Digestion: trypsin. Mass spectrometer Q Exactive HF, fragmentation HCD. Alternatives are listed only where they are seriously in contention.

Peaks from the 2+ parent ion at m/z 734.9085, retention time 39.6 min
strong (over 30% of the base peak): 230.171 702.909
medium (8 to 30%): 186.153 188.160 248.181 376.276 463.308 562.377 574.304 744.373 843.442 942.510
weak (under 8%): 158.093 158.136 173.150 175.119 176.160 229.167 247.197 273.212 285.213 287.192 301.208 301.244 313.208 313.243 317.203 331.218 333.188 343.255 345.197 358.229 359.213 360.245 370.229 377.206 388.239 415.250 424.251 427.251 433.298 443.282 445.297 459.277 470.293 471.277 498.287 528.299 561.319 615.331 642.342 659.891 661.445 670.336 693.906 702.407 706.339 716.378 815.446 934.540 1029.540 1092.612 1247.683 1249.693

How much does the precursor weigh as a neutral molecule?
M = (m/z − 1.00728) × 2 = 1467.802 Da.

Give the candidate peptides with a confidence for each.
(+229.16)-M(+15.99)GTGSEVVSK(+229.16) (very high)

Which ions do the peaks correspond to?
[(230.171, "tag ion"), (370.229, "b2-64"), (376.276, "y1"), (377.206, "b1"), (445.297, "y2-18"), (463.308, "y2"), (471.277, "b3-64"), (528.299, "b4-64"), (562.377, "y3"), (615.331, "b5-64"), (661.445, "y4"), (702.909, "p-64^2"), (744.373, "b6-64"), (843.442, "b7-64"), (934.540, "y7"), (942.510, "b8-64"), (1029.540, "b9-64"), (1092.612, "y9")]